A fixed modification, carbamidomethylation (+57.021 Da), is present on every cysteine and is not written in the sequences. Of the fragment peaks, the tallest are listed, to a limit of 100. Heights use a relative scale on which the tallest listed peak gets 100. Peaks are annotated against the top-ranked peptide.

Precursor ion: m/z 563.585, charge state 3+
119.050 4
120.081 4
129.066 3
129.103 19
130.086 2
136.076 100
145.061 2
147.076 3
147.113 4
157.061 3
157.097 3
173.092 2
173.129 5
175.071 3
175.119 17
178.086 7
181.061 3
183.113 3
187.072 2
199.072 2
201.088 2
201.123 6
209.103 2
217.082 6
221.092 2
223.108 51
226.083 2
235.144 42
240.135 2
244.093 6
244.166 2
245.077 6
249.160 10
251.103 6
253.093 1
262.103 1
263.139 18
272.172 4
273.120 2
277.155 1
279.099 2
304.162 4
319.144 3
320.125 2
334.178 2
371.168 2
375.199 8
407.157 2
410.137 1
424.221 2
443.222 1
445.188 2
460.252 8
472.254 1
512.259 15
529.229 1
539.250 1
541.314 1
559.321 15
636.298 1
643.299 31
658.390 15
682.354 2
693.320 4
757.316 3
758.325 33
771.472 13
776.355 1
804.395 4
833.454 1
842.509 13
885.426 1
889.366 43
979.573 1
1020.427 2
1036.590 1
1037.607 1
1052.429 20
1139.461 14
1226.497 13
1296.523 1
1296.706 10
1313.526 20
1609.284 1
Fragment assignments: 136.076: immonium Y, 147.076: internal SS-CO, 157.061: internal SS-H2O, 173.092: internal AE-CO, 173.129: internal IS-CO, 175.071: internal SS, 175.119: y(1)+, 183.113: internal IS-H2O, 201.088: internal AE, 201.123: internal IS, 209.103: internal HA, 235.144: a(2)+, 244.093: internal SSS-H2O, 249.160: internal YI-CO, 262.103: internal SSS, 263.139: b(2)+, 277.155: internal YI, 304.162: y(2)+, 375.199: y(3)+, 410.137: internal YMD, 445.188: y(7)++, 512.259: y(4)+, 643.299: y(5)+, 758.325: y(6)+, 889.366: y(7)+, 1052.429: y(8)+, 1139.461: y(9)+, 1226.497: y(10)+, 1313.526: y(11)+
Best hit: VYISSSYMDMHAER
Confidence: 99%
Could also be: n/a
PTMs: none; Explained intensity: 63%; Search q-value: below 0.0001; Order not fixed by the main ion series: V1-Y2
Likely interfering peptide: SYDEGSGEKPYGHALVVGIDR, charge 4, m/z 563.03; its peaks: 251.103: b(2)+, 460.252: y(4)+, 559.321: y(5)+, 658.390: y(6)+, 771.472: y(7)+, 842.509: y(8)+, 979.573: y(9)+, 1036.590: y(10)+, 1296.706: y(12)+

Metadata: Source organism: Schistosoma mansoni. Sample conditions: material: esophageal fragment; time: adult, 45 days after mouse infection. The digesting enzyme was trypsin.